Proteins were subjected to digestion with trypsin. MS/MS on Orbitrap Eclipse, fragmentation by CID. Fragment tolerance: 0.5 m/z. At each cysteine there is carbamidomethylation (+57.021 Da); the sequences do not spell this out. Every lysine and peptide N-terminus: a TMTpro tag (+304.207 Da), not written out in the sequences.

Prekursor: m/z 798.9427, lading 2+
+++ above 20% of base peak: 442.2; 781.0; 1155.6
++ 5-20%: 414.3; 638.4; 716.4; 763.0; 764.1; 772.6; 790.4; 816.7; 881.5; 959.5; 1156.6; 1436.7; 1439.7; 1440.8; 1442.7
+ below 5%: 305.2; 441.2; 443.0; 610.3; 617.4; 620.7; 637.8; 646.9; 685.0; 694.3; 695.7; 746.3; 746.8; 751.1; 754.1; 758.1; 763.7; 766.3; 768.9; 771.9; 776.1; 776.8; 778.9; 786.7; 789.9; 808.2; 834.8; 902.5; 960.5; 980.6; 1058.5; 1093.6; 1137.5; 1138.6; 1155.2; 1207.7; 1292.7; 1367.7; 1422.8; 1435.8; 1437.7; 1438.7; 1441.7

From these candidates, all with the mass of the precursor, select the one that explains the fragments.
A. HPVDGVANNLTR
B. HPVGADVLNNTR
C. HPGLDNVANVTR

The answer is B, HPVGADVLNNTR. b and y ions matched: 8 for A, 16 for B and 4 for C.

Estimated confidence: very high, 99%
Identified fragments: y11 at 1155.6, b1 at 442.2, y6 at 716.4, b6 at 881.5, a1 at 414.3, y11+i at 1156.6, y9 at 959.5, b3 at 638.4, precursor-H2O^2 at 789.9, b5 at 766.3, y11-NH3 at 1138.6, y10 at 1058.5, b8 at 1093.6, b7 at 980.6, y9+i at 960.5, b11 at 1422.8, b9 at 1207.7